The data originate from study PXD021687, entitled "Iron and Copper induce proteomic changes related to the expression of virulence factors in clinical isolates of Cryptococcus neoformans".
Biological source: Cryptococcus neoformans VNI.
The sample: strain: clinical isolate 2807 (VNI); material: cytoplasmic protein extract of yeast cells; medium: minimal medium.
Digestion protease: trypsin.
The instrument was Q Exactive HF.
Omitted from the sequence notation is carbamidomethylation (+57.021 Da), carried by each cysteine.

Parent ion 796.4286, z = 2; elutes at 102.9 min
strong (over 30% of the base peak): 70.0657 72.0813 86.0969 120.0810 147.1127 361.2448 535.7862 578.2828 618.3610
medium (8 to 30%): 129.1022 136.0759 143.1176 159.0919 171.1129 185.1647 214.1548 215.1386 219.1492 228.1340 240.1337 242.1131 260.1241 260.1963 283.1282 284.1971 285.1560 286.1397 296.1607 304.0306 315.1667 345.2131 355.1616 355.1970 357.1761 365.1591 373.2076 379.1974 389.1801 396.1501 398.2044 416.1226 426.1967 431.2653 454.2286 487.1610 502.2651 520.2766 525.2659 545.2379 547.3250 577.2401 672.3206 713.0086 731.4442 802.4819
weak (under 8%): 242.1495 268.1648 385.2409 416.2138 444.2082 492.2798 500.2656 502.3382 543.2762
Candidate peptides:
#1 LGGSM[+15.9949]TNLALAWTLK (98%)
Molecular formula: C71H118N18O21S
Calculated monoisotopic mass: 1590.8440 Da
Error: -0.8 ppm
Explained intensity: 31%
Bond coverage: 10 of 14
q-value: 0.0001
From protein: Voltage-gated potassium channel protein beta-2 subunit (CNAG_04209, J9VR76)
Precursor neutral mass: 1590.843 Da
Order not shown by the fragments: L1-G2, M5-L8
Peak labels: 86.0969 Imm-L/I, 129.1022 y1-H2O, 143.1176 a2, 147.1127 y1, 159.0919 Imm-W, 171.1129 b2, 228.1340 b3, 260.1963 y2, 315.1667 b4, 361.2448 y3, 398.2044 b5-CH4SO, 545.2379 b6-H2O, 547.3250 y4, 618.3610 y5, 731.4442 y6, 802.4819 y7